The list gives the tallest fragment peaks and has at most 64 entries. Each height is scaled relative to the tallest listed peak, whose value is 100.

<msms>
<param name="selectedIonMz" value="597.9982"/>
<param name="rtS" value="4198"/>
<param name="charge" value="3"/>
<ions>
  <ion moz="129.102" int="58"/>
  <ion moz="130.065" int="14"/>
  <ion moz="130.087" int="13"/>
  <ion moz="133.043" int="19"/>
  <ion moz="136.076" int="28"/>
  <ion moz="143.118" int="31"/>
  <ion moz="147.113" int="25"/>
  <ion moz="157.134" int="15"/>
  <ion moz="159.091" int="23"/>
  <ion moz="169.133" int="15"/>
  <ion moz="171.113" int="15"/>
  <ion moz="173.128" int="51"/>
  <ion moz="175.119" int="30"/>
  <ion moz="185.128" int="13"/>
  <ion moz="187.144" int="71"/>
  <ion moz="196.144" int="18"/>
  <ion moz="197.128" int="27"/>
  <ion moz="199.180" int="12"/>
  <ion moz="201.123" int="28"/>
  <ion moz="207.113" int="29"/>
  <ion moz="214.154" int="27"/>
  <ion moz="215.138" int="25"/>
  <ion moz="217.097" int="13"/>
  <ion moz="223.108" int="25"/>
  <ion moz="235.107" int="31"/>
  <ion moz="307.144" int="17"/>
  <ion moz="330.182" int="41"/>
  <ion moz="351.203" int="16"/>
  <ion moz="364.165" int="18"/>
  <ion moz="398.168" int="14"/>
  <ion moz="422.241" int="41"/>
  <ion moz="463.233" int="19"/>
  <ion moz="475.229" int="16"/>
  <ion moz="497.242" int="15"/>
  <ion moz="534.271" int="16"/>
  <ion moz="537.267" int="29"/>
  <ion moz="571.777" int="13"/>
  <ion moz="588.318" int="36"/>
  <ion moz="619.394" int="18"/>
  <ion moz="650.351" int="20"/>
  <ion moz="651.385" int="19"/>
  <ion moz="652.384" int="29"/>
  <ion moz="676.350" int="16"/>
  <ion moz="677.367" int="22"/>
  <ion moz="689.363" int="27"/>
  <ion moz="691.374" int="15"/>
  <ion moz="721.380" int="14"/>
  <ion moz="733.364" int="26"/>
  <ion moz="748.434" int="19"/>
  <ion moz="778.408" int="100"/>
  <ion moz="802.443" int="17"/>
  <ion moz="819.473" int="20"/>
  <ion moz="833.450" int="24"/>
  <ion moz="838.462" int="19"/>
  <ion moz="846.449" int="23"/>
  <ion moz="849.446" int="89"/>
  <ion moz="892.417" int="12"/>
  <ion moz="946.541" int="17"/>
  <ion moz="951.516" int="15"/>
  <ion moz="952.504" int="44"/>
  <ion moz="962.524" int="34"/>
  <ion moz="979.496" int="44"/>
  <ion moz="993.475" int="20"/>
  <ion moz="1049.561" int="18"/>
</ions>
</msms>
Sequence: (cam)-SKFGANAILGVSLAVC(cam)K (very low, 25%) or SK(cam)FGANAILGVSLAVC(cam)K (very low, 5%)
The peaks do not settle the modification site.
Observed mass: 1790.973 Da
Ions assigned for the first candidate:
m/z 129.10: y1-H2O
m/z 330.18: y6-H2O++
m/z 733.36: b7
m/z 147.11: y1
m/z 833.45: y8
m/z 846.45: b8
m/z 677.37: y6
m/z 133.04: immonium C(cam)
m/z 307.14: y2
m/z 946.54: y9
m/z 130.09: y1-NH3

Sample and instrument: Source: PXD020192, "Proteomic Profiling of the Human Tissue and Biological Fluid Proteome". Taxonomy: Homo sapiens. Experimental condition: material: medulla oblongata; clinical group: normal. Digestion of the proteins employed trypsin. Which instrument and fragmentation? Q Exactive HF and HCD.